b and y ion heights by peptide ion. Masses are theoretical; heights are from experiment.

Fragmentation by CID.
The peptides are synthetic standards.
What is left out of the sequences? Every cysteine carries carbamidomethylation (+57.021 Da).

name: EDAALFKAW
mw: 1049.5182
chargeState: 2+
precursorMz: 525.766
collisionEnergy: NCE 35
# Peak m/z	Int.	label
205.097	15	y1+
245.077	4	b2+
276.134	9	y2+
316.114	6	b3+
368.213	1	y6++
387.151	9	b4+
388.203	2	b7++
404.229	40	y3+
500.235	20	b5+
551.298	100	y4+
647.304	6	b6+
664.382	48	y5+
735.419	13	y6+
775.398	4	b7+
806.456	9	y7+
846.436	17	b8+
$$$$

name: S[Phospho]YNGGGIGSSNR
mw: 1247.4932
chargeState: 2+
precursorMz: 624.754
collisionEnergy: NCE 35
# Peak m/z	Int.	label
289.162	6	y2+
331.069	11	b2+
376.194	20	y3+
445.112	8	b3+
459.723	11	y10++
463.226	25	y4+
502.133	15	b4+
520.247	100	y5+
541.255	2	y11++
559.155	13	b5+
616.176	67	b6+
633.331	21	y6+
690.353	21	y7+
729.260	10	b7+
747.374	22	y8+
786.282	3	b8+
804.396	55	y9+
873.314	3	b9+
918.439	16	y10+
960.346	1	b10+
1074.389	2	b11+
$$$$

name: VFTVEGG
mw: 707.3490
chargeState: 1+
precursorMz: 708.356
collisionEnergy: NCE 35
# Peak m/z	Int.	label
247.144	5	b2+
262.103	8	y3+
348.192	15	b3+
361.172	11	y4+
447.260	29	b4+
462.219	20	y5+
576.303	100	b5+
609.288	11	y6+
633.324	41	b6+
$$$$

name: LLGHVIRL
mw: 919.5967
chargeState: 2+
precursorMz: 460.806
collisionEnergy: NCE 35
# Peak m/z	Int.	label
227.175	8	b2+
260.666	1	b5++
284.197	2	b3+
288.203	8	y2+
319.211	27	y5++
347.722	100	y6++
395.258	27	b7++
401.287	25	y3+
404.264	62	y7++
421.256	10	b4+
500.355	31	y4+
520.324	11	b5+
633.408	5	b6+
637.414	7	y5+
694.436	56	y6+
789.509	12	b7+
807.520	3	y7+
$$$$

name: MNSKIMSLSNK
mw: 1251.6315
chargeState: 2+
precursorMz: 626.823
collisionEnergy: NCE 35
# Peak m/z	Int.	label
261.156	9	y2+
340.176	2	y6++
348.188	28	y3+
453.233	3	b8++
460.765	3	y8++
461.272	51	y4+
496.749	6	b9++
504.281	6	y9++
548.304	64	y5+
561.303	40	y10++
574.302	51	b5+
679.344	100	y6+
705.342	31	b6+
792.428	92	y7+
905.458	23	b8+
992.490	9	b9+
1106.533	6	b10+
1121.598	8	y10+
$$$$

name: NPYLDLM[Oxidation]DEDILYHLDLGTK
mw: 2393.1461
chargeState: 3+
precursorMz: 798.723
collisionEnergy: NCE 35
# Peak m/z	Int.	label
305.182	2	y3+
375.166	9	b3+
392.222	3	y7++
418.266	12	y4+
473.753	6	y8++
488.250	6	b4+
530.295	6	y9++
533.293	5	y5+
586.837	9	y10++
603.277	6	b5+
644.351	6	y11++
646.377	10	y6+
708.872	10	y12++
716.361	8	b6+
766.386	36	y13++
783.436	26	y7+
839.903	25	y14++
863.397	3	b7+
874.895	7	b14++
896.445	27	y15++
931.438	6	b15++
946.499	14	y8+
953.959	100	y16++
978.424	10	b8+
988.951	15	b16++
1010.501	77	y17++
1045.493	4	b17++
1059.583	19	y9+
1074.004	1	b18++
1092.032	33	y18++
1107.466	2	b9+
1124.528	4	b19++
1140.559	4	y19++
1172.667	1	y10+
1222.493	5	b10+
1335.577	4	b11+
1448.661	1	b12+
$$$$

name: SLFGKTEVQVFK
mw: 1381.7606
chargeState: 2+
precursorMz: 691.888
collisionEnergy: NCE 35
# Peak m/z	Int.	label
201.123	1	b2+
348.192	2	b3+
375.213	1	y6++
405.213	1	b4+
489.785	4	y8++
518.295	11	y9++
521.308	7	y4+
545.301	1	b10++
591.830	100	y10++
618.835	2	b11++
634.356	2	b6+
648.372	5	y11++
749.419	4	y6+
862.467	2	b8+
978.562	9	y8+
1035.583	27	y9+
1182.652	15	y10+
1236.662	1	b11+
$$$$

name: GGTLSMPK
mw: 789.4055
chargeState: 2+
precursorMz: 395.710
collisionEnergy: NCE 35
# Peak m/z	Int.	label
244.166	33	y2+
329.182	100	b4+
338.689	67	y6++
462.238	100	y4+
575.322	100	y5+
$$$$

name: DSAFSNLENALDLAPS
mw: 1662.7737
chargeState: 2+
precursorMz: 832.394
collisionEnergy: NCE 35
# Peak m/z	Int.	label
274.103	7	b3+
421.172	1	b4+
502.251	5	y5+
508.204	1	b5+
615.335	5	y6+
622.247	2	b6+
686.372	3	y7+
735.331	6	b7+
800.415	8	y8+
864.373	5	b8+
929.457	7	y9+
978.416	3	b9+
1042.542	4	y10+
1049.453	6	b10+
1156.584	2	y11+
1162.537	12	b11+
1243.616	4	y12+
1277.564	4	b12+
1390.649	23	b13+
1461.686	100	b14+
$$$$

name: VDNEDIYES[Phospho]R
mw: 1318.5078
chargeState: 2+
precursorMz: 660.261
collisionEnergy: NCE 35
# Peak m/z	Int.	label
215.103	5	b2+
329.146	5	b3+
342.117	12	y2+
374.157	4	y5++
458.188	18	b4+
471.160	11	y3+
496.192	4	y7++
553.214	29	y8++
573.215	20	b5+
610.727	11	y9++
634.223	100	y4+
686.299	27	b6+
747.307	28	y5+
849.362	11	b7+
862.334	44	y6+
978.405	5	b8+
991.377	8	y7+
1105.420	15	y8+
1220.447	5	y9+
$$$$

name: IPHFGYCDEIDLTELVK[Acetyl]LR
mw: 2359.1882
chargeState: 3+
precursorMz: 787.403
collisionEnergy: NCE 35
# Peak m/z	Int.	label
276.650	1	b5++
279.192	1	y4++
288.203	16	y2+
335.734	3	y5++
358.182	2	b6++
438.197	1	b7++
450.779	6	y7++
458.309	67	y3+
495.271	1	b4+
507.321	4	y8++
552.293	4	b5+
557.377	90	y4+
560.232	10	b9++
616.774	14	b10++
621.377	3	y10++
670.461	59	y5+
674.287	66	b11++
685.898	7	y11++
715.356	16	b6+
730.829	74	b12++
743.412	18	y12++
781.353	5	b13++
799.504	42	y6+
823.427	3	y13++
845.875	100	b14++
875.387	4	b7+
900.551	35	y7+
902.417	100	b15++
933.469	4	y15++
951.951	83	b16++
990.414	4	b8+
1007.004	5	y16++
1013.635	7	y8+
1037.004	67	b17++
1075.533	3	y17++
1093.546	58	b18++
1119.456	8	b9+
1124.059	2	y18++
1128.662	11	y9+
1232.541	6	b10+
1241.746	1	y10+
1347.567	10	b11+
1460.651	5	b12+
1690.742	1	b14+
$$$$

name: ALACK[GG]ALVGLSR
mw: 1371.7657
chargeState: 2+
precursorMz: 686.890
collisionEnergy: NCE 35
# Peak m/z	Int.	label
256.166	2	b3+
262.151	13	y2+
375.235	6	y3+
416.196	3	b4+
432.257	100	y4+
479.296	4	y8++
531.325	38	y5+
556.318	2	b10++
559.311	38	y9++
594.830	78	y10++
644.409	28	y6+
651.372	5	y11++
658.334	28	b5+
715.446	34	y7+
729.371	12	b6+
842.455	21	b7+
941.524	59	b8+
957.584	14	y8+
998.545	6	b9+
1111.629	17	b10+
1117.615	6	y9+
1188.652	5	y10+
1198.661	5	b11+
$$$$

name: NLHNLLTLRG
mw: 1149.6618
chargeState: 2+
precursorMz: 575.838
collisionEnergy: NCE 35
# Peak m/z	Int.	label
228.134	1	b2+
232.140	2	y2+
345.224	4	y3+
365.193	8	b3+
446.272	15	y4+
460.272	2	b8++
462.275	100	y8++
479.236	6	b4+
518.817	13	y9++
538.322	18	b9++
559.356	25	y5+
592.320	7	b5+
672.440	17	y6+
705.404	8	b6+
786.483	38	y7+
806.452	2	b7+
919.536	1	b8+
923.542	18	y8+
$$$$

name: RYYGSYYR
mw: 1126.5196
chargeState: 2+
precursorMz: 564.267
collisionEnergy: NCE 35
# Peak m/z	Int.	label
175.119	26	y1+
320.172	4	b2+
338.182	4	y2+
483.235	9	b3+
501.246	4	y3+
540.257	17	b4+
627.289	26	b5+
645.299	22	y5+
790.352	100	b6+
808.362	65	y6+
953.415	87	b7+
971.426	100	y7+
$$$$